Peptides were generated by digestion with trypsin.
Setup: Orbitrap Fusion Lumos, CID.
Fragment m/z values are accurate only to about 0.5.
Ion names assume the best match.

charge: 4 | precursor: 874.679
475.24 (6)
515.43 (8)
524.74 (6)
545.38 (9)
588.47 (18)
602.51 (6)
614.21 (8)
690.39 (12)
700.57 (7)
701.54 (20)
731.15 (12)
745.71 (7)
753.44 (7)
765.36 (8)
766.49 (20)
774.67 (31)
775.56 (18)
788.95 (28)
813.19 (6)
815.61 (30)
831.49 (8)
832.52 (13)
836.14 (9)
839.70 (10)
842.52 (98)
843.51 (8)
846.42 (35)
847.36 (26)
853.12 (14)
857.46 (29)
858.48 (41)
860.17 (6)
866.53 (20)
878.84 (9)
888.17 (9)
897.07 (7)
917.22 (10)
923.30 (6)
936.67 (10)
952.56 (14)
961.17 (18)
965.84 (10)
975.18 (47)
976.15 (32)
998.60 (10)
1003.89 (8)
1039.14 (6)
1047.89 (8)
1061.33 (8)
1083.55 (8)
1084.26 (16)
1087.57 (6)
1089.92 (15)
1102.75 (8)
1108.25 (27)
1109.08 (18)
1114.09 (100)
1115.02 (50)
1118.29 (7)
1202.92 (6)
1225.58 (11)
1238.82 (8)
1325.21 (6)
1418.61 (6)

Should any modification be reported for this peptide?
Yes, as follows: a TMT 6/10/11-plex tag on the N-terminus, a TMT 6/10/11-plex tag on K7, a TMT 6/10/11-plex tag on K17 and a TMT 6/10/11-plex tag on K22.

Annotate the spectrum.
690.39,y5
774.67,y10++
961.17,y13++
602.51,b3
846.42,b5
853.12,b10++
975.18,b12++
1039.14,b13++
731.15,b8++ or b4
965.84,y19+++ or b12-H2O++

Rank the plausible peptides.
[TMT6plex]-NEEEDQK[TMT6plex]EDEEDQNEEK[TMT6plex]GEAGK[TMT6plex]
Match probability: 99%

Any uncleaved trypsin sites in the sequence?
Yes, 2: after K7 and K17.

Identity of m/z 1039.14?
m/z 1039.14 = b13++; the first 13 residues (NEEEDQKEDEEDQ), charge 2+.

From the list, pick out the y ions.
y5, y10 and y13.

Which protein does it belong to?
High mobility group nucleosome-binding domain-containing protein 5 (HMGN5, P82970), residues 125 to 146.